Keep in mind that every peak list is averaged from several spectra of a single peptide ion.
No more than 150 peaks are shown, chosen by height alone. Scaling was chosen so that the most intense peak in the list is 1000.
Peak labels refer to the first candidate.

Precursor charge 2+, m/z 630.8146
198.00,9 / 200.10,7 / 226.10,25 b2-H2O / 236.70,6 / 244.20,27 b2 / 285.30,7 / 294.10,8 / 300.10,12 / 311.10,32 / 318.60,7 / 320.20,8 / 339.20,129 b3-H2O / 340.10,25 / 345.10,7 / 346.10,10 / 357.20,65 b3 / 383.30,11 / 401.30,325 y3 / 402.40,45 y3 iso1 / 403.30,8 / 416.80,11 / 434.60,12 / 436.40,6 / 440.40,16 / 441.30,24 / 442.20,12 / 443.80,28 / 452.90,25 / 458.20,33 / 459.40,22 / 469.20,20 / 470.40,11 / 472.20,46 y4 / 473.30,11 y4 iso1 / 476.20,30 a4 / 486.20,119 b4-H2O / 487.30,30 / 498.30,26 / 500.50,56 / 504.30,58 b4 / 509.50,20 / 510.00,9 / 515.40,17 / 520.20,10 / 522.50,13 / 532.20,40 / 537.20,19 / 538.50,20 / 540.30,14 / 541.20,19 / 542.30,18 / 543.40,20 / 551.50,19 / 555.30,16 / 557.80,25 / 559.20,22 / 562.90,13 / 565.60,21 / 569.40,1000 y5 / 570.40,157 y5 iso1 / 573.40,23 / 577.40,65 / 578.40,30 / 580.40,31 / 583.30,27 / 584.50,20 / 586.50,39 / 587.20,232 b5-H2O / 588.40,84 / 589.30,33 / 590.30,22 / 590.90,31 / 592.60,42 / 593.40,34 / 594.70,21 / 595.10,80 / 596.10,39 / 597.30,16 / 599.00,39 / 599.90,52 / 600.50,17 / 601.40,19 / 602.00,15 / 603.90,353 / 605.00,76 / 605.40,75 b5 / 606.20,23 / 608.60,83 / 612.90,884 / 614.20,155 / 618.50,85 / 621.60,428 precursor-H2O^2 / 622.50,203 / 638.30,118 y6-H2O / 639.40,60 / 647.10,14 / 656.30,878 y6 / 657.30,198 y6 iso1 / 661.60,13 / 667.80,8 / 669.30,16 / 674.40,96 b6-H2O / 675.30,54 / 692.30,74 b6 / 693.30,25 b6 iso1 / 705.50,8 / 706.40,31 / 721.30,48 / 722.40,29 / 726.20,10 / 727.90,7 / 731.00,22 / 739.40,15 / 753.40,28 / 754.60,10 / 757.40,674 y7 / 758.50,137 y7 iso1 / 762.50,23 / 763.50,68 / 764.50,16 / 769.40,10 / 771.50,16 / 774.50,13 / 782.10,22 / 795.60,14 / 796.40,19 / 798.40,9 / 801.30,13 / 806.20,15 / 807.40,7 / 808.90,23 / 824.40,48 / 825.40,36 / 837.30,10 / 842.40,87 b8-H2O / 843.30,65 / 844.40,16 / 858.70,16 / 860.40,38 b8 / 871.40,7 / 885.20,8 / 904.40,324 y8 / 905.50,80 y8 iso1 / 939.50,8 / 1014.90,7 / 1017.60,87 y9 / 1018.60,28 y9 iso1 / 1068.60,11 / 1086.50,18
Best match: ENLFTSPAPER - 0.99
Modified residues: none | Elemental formula: C55H85N15O19 | Monoisotopic mass: 1259.6146 Da | Intensity explained: 56% | Organism: Schizosaccharomyces pombe

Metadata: The sample was sourced from Schizosaccharomyces pombe. Fragmentation technique: CID. The fragment scans are low resolution (about ±0.5 m/z).